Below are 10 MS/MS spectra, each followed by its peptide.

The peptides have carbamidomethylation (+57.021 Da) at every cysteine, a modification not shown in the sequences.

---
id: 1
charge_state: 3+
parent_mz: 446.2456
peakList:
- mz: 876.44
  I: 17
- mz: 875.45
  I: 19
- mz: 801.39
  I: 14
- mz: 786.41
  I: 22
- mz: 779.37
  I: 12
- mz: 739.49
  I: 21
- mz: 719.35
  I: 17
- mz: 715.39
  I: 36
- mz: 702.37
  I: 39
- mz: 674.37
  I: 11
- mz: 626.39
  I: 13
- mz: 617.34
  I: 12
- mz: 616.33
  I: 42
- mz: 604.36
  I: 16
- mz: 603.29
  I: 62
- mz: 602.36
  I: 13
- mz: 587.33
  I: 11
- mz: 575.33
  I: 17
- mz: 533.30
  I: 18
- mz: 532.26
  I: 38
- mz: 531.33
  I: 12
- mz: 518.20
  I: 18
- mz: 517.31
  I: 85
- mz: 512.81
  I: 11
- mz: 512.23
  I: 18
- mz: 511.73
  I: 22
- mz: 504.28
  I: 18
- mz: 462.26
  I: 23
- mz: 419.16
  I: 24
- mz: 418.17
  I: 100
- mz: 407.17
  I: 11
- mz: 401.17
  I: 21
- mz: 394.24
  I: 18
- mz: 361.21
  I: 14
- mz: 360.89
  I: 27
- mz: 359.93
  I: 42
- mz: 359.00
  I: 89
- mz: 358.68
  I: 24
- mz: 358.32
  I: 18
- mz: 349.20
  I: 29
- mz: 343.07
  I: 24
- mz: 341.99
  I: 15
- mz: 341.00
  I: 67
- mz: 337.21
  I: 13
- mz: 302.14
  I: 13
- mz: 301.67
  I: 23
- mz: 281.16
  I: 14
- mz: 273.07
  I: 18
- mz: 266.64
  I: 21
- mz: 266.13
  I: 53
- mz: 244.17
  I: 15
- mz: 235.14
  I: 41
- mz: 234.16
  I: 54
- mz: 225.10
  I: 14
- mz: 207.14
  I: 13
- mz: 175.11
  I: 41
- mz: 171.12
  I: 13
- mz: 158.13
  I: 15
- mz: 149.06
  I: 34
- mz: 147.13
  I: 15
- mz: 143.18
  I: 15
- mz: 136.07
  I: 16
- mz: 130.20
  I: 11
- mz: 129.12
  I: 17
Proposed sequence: GGIPHGVGSIIDSK, very high, 99%
Modifications: none
Mass error: +0.2 ppm
Taxon: Trichodesmium erythraeum
Order not shown by the fragments: G1-V7, G8-S9
What each peak is: 129.12 (y1-H2O) | 147.13 (y1) | 175.11 (y3^2) | 234.16 (y2) | 349.20 (y3) | 462.26 (y4 or b5) | 575.33 (y5) | 719.35 (y7) | 875.45 (y9 or b10)

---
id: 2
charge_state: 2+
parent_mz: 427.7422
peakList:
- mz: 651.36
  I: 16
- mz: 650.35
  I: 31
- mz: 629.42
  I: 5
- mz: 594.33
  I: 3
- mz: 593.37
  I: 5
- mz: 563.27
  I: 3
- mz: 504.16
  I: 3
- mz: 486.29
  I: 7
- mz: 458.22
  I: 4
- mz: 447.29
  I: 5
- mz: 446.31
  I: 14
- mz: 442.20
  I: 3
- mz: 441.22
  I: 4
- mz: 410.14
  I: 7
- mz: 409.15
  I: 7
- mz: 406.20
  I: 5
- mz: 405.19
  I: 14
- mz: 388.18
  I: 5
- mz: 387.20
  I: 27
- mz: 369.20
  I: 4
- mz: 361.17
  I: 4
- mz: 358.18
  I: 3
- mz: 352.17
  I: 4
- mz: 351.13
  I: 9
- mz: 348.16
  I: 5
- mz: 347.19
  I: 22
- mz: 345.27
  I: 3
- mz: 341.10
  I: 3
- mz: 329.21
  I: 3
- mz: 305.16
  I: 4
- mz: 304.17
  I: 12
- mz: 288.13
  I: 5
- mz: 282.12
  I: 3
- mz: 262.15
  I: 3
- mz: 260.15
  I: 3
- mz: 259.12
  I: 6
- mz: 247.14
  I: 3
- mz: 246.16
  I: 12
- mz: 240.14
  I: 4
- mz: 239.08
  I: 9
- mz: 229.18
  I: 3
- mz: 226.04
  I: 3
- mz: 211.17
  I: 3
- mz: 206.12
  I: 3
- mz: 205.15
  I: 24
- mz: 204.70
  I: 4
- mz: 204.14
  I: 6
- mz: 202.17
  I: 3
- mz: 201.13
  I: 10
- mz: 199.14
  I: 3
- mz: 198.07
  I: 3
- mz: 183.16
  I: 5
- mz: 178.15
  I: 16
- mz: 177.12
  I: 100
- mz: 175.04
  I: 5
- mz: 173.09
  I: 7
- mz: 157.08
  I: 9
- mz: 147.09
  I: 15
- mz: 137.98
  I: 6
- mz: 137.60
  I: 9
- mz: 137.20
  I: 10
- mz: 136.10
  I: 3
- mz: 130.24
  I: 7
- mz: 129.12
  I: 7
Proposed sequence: GFGFVTVK, very high, 99%
Modifications: none
Mass error: +0.1 ppm
Taxon: Trichodesmium erythraeum
Order not shown by the fragments: G1-F2
What each peak is: 129.12 (y1-H2O) | 147.09 (y1) | 177.12 (a2) | 205.15 (b2) | 229.18 (y2-NH3) | 246.16 (y2) | 262.15 (b3) | 329.21 (y3-H2O) | 347.19 (y3) | 409.15 (b4) | 446.31 (y4) | 447.29 (y4 M+1) | 593.37 (y5) | 650.35 (y6) | 651.36 (y6 M+1)

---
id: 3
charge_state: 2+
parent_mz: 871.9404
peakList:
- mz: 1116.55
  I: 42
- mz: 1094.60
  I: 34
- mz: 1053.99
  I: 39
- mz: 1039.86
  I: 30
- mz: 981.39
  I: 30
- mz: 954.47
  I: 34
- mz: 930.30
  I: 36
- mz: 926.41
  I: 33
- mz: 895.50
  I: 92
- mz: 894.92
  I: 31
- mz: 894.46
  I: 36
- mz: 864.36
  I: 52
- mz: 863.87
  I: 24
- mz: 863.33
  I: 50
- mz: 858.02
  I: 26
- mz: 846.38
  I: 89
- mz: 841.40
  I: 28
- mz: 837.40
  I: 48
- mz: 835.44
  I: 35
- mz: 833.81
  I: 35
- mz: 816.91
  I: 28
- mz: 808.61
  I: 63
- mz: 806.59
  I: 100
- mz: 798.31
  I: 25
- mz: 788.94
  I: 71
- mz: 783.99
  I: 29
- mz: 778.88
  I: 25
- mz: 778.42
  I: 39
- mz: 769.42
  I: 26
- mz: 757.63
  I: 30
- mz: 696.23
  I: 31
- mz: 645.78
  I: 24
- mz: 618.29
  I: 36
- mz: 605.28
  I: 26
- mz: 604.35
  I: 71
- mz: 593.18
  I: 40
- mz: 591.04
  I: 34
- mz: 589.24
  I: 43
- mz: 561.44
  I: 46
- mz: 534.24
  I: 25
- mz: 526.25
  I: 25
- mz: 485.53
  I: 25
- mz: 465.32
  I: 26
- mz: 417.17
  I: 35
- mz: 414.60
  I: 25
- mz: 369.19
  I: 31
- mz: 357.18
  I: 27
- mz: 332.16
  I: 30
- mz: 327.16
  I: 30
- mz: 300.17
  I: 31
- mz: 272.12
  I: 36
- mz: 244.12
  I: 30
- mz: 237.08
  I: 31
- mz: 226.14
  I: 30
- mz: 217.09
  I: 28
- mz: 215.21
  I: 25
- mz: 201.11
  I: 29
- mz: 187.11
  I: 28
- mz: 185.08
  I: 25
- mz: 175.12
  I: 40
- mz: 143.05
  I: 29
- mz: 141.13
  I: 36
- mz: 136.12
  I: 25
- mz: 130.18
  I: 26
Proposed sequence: LWSVYSQTVQSGYPK, high, 90%
Modifications: none
Mass error: -0.7 ppm
Taxon: Trichodesmium erythraeum
Order not shown by the fragments: L1-W2, S3-Y5, S6-Q7, V9-Y13, P14-K15
What each peak is: 130.18 (y1-NH3) | 136.12 (imm Y) | 226.14 (y2-H2O) | 244.12 (y2) | 272.12 (a2) | 300.17 (b2) | 369.19 (b3-H2O) | 534.24 (y5-NH3) | 778.42 (y7) | 863.33 (p-H2O^2) | 864.36 (b7) | 1094.60 (y10)

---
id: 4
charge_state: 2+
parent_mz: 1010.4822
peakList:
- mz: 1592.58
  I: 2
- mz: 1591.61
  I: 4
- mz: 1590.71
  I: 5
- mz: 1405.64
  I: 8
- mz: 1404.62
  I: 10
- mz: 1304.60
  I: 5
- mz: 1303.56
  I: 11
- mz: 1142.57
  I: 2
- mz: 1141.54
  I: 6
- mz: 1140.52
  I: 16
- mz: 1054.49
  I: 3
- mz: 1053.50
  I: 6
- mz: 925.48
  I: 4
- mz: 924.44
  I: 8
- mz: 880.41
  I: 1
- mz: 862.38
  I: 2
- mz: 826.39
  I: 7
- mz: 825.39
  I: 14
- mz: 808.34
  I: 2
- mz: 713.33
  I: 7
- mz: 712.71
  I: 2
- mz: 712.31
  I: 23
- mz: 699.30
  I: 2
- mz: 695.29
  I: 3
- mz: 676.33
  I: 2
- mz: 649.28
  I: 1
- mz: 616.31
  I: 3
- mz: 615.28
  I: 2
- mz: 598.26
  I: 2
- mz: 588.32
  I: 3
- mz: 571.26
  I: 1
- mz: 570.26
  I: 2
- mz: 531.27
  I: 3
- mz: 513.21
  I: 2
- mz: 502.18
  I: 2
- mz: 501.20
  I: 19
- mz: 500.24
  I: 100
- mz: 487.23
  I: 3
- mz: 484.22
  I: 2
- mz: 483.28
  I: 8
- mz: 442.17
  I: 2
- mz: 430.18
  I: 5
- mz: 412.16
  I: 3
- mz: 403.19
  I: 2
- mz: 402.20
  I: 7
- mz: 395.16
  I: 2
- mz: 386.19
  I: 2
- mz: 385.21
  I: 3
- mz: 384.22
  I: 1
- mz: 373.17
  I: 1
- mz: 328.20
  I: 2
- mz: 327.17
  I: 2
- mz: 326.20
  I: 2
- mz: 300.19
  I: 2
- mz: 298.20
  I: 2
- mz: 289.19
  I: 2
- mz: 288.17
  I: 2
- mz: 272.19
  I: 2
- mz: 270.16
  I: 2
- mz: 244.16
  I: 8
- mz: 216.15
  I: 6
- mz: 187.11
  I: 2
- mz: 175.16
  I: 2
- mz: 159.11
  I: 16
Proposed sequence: SVGWWTYSEVLPDPNNR, very high, 99%
Modifications: none
Mass error: +0.6 ppm
Taxon: Trichodesmium erythraeum
Order not shown by the fragments: S1-V2, P14-N15
What each peak is: 175.16 (y1) | 187.11 (b2) | 216.15 (a3) | 244.16 (b3) | 272.19 (y2-NH3) | 289.19 (y2) | 385.21 (y3-H2O) | 402.20 (a4) | 412.16 (b4-H2O) | 430.18 (b4) | 483.28 (y4-NH3) | 484.22 (y4-NH3 M+1) | 500.24 (y4) | 501.20 (y4 M+1) | 588.32 (a5) | 615.28 (y5) | 616.31 (b5) | 695.29 (y6-NH3) | 699.30 (b6-H2O) | 712.31 (y6) | 825.39 (y7) | 826.39 (y7 M+1) | 862.38 (b7-H2O) | 880.41 (b7) | 924.44 (y8) | 925.48 (y8 M+1) | 1053.50 (y9) | 1054.49 (y9 M+1) | 1140.52 (y10) | 1141.54 (y10 M+1) | 1303.56 (y11) | 1304.60 (y11 M+1) | 1404.62 (y12) | 1405.64 (b12) | 1590.71 (y13) | 1591.61 (y13 M+1)

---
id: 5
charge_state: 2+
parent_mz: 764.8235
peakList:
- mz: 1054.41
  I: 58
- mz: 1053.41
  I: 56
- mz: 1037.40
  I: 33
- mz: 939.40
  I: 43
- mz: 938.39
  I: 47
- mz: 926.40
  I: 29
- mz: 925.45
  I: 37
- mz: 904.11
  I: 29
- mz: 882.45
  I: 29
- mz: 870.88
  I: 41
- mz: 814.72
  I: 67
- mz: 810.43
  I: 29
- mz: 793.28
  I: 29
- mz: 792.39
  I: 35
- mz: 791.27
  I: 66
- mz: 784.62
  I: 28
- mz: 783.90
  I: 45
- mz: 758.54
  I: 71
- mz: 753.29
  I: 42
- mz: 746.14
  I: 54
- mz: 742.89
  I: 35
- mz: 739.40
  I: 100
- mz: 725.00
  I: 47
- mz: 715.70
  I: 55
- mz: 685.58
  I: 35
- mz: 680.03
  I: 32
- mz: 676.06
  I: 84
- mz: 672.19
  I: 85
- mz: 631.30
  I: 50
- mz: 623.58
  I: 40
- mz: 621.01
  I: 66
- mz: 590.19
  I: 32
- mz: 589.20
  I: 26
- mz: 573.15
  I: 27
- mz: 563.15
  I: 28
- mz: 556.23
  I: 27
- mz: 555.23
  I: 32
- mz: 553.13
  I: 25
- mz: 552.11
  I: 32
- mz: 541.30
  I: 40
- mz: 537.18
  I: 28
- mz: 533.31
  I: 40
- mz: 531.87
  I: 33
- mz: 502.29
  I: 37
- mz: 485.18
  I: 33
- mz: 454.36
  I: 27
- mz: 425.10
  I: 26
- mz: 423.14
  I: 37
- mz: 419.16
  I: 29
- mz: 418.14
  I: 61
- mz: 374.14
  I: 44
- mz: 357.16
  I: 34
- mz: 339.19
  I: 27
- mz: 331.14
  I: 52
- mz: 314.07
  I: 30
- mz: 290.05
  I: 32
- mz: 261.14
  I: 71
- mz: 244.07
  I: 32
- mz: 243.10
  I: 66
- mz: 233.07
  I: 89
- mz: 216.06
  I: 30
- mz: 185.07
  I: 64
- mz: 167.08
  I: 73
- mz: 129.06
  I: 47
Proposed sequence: EMSQDFCEQINK, very high, 99%
Modifications: only the fixed ones
Mass error: -0.6 ppm
Taxon: Trichodesmium erythraeum
Order not shown by the fragments: E1-Q4, N11-K12
What each peak is: 129.06 (y1-H2O) | 233.07 (a2) | 243.10 (y2-H2O or b2-H2O) | 261.14 (y2) | 374.14 (y3) | 502.29 (y4) | 563.15 (a5) | 573.15 (b5-H2O) | 631.30 (y5) | 791.27 (y6) | 792.39 (y6 M+1) | 938.39 (y7) | 1053.41 (y8)

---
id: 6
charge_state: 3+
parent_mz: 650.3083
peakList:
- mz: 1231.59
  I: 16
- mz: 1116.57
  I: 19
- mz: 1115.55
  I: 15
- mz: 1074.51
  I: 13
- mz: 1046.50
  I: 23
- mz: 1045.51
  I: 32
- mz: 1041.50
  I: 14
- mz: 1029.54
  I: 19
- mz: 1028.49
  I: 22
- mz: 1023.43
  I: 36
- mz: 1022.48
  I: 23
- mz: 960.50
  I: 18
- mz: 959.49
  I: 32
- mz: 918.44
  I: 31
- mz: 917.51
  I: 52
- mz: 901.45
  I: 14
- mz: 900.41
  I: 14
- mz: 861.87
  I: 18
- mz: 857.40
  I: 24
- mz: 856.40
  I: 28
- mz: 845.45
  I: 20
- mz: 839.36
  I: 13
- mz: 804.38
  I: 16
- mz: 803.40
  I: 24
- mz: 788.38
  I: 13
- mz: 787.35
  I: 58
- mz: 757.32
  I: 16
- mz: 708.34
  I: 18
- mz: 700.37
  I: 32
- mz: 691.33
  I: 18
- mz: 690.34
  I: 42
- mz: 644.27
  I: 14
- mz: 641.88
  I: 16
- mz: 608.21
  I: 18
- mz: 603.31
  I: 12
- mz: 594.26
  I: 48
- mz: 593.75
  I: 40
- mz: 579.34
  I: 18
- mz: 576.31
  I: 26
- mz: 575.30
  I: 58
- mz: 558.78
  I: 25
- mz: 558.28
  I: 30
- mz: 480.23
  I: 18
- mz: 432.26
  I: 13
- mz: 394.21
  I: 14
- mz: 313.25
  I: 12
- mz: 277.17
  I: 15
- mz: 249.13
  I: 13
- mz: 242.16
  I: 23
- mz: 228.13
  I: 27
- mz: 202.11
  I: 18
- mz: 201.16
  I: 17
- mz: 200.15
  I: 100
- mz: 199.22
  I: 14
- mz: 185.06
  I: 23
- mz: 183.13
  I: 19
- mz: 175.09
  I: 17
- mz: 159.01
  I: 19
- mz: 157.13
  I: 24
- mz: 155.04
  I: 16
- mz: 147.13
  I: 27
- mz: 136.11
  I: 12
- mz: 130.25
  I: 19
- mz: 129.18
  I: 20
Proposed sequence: NLSNSDSWQNLDSGQKR, very high, 99%
Modifications: none
Mass error: -0.2 ppm
Taxon: Trichodesmium erythraeum
Order not shown by the fragments: N1-L2, S3-S7, S13-K16
What each peak is: 157.13 (y1-H2O) | 159.01 (imm W) | 175.09 (y1) | 200.15 (a2) | 228.13 (b2) | 558.28 (y5-NH3) | 575.30 (y5) | 576.31 (y5 M+1) | 644.27 (p-H2O^3) | 690.34 (y6) | 691.33 (y6 M+1) | 700.37 (b7-H2O) | 708.34 (y12-H2O^2) | 803.40 (y7) | 861.87 (y15^2) | 900.41 (y8-NH3) | 917.51 (y8) | 918.44 (y8 M+1) | 1028.49 (y9-NH3) | 1045.51 (y9) | 1046.50 (y9 M+1) | 1231.59 (y10)

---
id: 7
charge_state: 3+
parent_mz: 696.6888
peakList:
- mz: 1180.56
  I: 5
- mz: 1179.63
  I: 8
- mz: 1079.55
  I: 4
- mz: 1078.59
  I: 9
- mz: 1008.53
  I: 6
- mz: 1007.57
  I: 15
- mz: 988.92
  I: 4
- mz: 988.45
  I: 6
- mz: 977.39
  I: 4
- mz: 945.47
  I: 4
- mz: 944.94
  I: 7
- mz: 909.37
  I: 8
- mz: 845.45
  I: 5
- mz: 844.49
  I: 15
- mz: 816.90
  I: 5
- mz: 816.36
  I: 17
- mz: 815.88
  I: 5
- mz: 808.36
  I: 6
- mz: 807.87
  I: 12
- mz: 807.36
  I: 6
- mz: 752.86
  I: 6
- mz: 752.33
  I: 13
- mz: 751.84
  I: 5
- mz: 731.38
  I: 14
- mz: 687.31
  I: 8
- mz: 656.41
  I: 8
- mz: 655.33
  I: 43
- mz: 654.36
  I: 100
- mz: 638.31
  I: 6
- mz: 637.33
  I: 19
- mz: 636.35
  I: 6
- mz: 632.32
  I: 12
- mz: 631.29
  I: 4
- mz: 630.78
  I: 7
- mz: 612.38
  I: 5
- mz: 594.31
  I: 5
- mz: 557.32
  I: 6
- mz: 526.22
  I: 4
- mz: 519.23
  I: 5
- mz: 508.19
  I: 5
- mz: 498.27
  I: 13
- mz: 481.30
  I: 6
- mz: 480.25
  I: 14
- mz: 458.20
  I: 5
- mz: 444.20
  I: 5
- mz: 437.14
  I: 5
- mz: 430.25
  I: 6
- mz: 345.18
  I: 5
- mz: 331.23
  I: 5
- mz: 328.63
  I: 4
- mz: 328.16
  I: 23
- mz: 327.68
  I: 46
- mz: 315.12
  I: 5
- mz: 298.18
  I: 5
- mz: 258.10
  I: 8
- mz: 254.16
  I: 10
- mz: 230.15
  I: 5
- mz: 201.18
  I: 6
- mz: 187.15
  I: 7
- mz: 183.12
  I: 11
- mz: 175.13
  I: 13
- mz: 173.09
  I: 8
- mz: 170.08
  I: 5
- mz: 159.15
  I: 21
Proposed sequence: LSAWQELTAATFDPPERR, very high, 99%
Modifications: none
Mass error: +0.5 ppm
Taxon: Trichodesmium erythraeum
Order not shown by the fragments: L1-S2, A3-W4, E6-L7, T8-D13, P15-E16
What each peak is: 159.15 (imm W) | 173.09 (a2) | 175.13 (y1) | 183.12 (b2-H2O) | 201.18 (b2) | 254.16 (b3-H2O) | 327.68 (y5^2) | 331.23 (y2) | 458.20 (b4) | 557.32 (y4) | 630.78 (y11^2) | 636.35 (y5-H2O) | 637.33 (y5-NH3) | 638.31 (y5-NH3 M+1) | 654.36 (y5) | 655.33 (y5 M+1) | 751.84 (y13^2) | 816.36 (y14^2)

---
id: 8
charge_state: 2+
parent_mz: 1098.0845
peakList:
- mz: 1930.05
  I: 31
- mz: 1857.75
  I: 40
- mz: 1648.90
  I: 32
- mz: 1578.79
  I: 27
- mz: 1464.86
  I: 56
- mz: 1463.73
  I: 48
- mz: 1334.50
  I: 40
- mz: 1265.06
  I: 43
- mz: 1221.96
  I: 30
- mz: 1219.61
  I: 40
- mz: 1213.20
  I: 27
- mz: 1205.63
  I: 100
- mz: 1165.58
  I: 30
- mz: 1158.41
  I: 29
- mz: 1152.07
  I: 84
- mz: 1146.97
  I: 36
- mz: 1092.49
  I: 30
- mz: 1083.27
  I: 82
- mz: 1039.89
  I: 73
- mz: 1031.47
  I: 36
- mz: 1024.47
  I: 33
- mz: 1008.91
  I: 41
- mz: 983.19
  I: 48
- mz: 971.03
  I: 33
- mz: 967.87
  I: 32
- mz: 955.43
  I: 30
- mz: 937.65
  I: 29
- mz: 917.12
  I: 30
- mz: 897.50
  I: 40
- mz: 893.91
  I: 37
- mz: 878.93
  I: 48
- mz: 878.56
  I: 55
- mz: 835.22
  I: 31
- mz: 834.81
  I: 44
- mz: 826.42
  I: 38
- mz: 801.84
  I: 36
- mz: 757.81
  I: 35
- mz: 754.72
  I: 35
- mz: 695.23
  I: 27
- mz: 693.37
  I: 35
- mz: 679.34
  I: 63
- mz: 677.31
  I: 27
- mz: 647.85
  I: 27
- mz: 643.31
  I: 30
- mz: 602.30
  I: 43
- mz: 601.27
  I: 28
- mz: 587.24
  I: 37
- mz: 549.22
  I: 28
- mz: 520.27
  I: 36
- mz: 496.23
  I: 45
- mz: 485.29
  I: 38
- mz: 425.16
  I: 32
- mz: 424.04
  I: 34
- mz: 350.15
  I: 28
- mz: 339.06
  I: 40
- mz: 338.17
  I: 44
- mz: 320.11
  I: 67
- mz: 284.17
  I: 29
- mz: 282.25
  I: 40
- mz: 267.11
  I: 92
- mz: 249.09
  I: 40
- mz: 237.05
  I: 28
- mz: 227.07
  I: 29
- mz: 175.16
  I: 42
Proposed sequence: EHAPIALGASGVQAVVAQSYAR, high, 90%
Modifications: none
Mass error: +2.3 ppm
Taxon: Trichodesmium erythraeum
Order not shown by the fragments: E1-H2, P4-L7, G8-V12, Q13-V16, A17-Q18, S19-A21
What each peak is: 175.16 (y1) | 249.09 (b2-H2O) | 267.11 (b2) | 320.11 (b3-H2O) | 338.17 (b3) | 496.23 (y4) | 520.27 (a5) | 601.27 (b6-H2O) | 677.31 (y6-H2O) | 695.23 (y6) | 1092.49 (y10) | 1463.73 (y15)

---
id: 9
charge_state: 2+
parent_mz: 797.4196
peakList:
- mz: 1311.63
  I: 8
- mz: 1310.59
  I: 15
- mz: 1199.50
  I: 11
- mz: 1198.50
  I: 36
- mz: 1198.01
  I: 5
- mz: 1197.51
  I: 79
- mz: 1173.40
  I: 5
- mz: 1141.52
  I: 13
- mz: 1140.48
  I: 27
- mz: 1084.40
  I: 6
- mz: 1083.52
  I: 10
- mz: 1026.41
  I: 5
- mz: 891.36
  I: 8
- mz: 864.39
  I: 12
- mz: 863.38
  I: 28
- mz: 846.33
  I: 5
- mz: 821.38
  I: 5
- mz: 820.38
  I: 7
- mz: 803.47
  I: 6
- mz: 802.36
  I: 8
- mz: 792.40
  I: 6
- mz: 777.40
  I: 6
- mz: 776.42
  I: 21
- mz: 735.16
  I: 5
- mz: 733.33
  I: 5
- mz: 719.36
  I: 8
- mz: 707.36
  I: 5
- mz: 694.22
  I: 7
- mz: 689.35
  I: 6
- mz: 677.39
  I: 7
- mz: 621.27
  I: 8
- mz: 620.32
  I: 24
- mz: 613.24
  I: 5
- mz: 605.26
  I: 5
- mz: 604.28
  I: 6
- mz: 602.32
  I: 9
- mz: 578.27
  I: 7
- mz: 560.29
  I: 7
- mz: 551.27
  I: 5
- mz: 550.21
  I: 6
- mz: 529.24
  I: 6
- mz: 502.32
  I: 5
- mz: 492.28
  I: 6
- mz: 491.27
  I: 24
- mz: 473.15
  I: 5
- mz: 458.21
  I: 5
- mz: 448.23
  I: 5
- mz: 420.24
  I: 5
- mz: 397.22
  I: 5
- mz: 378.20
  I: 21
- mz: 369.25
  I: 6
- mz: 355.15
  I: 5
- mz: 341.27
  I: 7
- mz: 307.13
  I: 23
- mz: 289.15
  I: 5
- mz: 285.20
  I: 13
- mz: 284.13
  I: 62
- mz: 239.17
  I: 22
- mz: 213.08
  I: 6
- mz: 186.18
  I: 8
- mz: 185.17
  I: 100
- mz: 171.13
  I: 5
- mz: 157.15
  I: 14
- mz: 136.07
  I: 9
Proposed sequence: IAVIGGGYSGVELACK, very high, 99%
Modifications: only the fixed ones
Mass error: +0.9 ppm
Taxon: Trichodesmium erythraeum
Order not shown by the fragments: I1-A2, C15-K16
What each peak is: 136.07 (imm Y) | 157.15 (a2) | 185.17 (b2) | 284.13 (b3) | 289.15 (y2-H2O) | 307.13 (y2) | 369.25 (a4) | 378.20 (y3) | 397.22 (b4) | 473.15 (y4-H2O) | 491.27 (y4) | 492.28 (y4 M+1) | 550.21 (b7-H2O) | 602.32 (y5-H2O) | 620.32 (y5) | 621.27 (y5 M+1) | 719.36 (y6) | 776.42 (y7) | 777.40 (y7 M+1) | 846.33 (y8-NH3) | 863.38 (y8) | 864.39 (y8 M+1) | 1026.41 (y9) | 1083.52 (y10) | 1084.40 (y10 M+1) | 1140.48 (y11) | 1141.52 (y11 M+1) | 1197.51 (y12) | 1310.59 (y13) | 1311.63 (y13 M+1)

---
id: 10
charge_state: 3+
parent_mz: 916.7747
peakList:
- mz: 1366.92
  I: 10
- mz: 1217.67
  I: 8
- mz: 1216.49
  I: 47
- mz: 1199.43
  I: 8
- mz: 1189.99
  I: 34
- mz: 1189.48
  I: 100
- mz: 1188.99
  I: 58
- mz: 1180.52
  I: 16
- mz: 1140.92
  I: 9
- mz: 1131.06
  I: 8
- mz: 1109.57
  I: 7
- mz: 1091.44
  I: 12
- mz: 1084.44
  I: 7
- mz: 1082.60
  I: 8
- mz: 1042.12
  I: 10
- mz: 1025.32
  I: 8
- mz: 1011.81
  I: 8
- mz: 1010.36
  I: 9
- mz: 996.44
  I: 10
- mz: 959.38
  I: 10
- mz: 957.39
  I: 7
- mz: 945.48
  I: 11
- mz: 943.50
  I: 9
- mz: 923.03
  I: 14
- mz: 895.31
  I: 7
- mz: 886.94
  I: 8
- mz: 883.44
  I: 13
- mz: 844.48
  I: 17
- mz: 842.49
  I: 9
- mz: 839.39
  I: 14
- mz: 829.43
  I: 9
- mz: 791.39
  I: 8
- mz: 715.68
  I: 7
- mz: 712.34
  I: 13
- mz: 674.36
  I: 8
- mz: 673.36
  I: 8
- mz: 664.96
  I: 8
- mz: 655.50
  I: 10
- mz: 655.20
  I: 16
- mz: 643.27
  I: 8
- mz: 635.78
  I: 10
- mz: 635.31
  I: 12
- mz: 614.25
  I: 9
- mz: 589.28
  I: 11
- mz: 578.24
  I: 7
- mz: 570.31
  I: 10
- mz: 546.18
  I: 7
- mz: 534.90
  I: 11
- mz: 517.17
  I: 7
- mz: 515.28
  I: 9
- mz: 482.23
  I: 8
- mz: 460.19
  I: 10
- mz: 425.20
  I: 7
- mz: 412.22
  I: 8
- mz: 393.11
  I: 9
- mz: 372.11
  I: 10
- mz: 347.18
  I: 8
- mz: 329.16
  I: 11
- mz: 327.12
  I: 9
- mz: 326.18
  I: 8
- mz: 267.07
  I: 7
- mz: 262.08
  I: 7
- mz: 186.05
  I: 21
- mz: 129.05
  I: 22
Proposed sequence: DAGKPVEYVLYEDEGHGFARPENR, high, 90%
Modifications: none
Mass error: +3.0 ppm
Taxon: Trichodesmium erythraeum
Order not shown by the fragments: D1-K4, E7-V9, L10-D13, E14-R20, P21-R24
What each peak is: 372.11 (b4) | 515.28 (y4) | 635.31 (y11^2) | 842.49 (b8-H2O) | 895.31 (y15^2) | 959.38 (b9) | 1091.44 (y18^2) | 1140.92 (y19^2) | 1189.48 (y20^2)

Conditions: This sample is of Trichodesmium erythraeum IMS101 origin. Experimental condition: strain: IMS101. The peptides result from digestion with trypsin. Spectrometer: Orbitrap Fusion. The fragment scans are low resolution (about ±0.5 m/z).